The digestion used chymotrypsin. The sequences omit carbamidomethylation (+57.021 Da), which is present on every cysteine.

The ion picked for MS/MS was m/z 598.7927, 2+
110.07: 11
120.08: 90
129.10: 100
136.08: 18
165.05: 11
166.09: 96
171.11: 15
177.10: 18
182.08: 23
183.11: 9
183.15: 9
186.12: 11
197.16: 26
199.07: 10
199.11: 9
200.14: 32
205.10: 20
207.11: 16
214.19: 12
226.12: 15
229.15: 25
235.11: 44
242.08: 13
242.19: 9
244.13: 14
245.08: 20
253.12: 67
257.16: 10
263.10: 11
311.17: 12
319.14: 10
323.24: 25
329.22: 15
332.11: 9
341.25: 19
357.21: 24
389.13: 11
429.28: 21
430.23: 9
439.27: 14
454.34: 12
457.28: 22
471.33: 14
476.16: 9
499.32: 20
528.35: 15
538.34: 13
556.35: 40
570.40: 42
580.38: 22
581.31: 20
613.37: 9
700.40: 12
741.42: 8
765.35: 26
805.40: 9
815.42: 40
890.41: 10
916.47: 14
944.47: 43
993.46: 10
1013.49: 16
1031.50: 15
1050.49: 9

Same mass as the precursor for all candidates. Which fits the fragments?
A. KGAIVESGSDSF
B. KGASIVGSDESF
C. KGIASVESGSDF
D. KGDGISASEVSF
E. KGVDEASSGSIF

B, namely KGASIVGSDESF. b and y ions matched: 6 for A, 11 for B, 6 for C, 5 for D and 3 for E.

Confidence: secure
Fragment ions: 120.08: imm. F; 166.09: y1; 186.12: b2; 226.12: int(VGS-H2O); 235.11: y2-H2O; 244.13: int(VGS); 245.08: int(DE); 253.12: y2; 257.16: b3; 332.11: int(SDE); 357.21: int(SIVG); 389.13: int(GSDE); 429.28: a5; 439.27: b5-H2O; 457.28: b5; 528.35: a6; 538.34: b6-H2O; 556.35: b6; 613.37: b7; 700.40: b8; 815.42: b9; 916.47: a10; 944.47: b10; 993.46: y10-H2O; 1013.49: b11-H2O; 1031.50: b11